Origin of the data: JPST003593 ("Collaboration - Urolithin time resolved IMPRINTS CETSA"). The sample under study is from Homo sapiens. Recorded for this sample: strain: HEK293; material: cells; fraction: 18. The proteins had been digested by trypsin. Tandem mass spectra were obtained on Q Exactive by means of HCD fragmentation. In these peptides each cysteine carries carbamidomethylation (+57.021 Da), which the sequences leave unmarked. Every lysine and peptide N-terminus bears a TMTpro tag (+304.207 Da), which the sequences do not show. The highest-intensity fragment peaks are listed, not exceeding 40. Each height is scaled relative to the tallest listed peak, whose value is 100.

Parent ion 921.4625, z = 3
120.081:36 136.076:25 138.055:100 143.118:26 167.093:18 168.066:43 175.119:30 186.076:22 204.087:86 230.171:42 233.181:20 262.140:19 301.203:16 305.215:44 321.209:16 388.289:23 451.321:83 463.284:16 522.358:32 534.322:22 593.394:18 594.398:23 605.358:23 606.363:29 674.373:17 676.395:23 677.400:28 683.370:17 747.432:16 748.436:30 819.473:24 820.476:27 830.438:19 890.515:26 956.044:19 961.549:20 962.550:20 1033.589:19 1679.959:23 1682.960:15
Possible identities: no confident match
Measured neutral mass: 2761.366 Da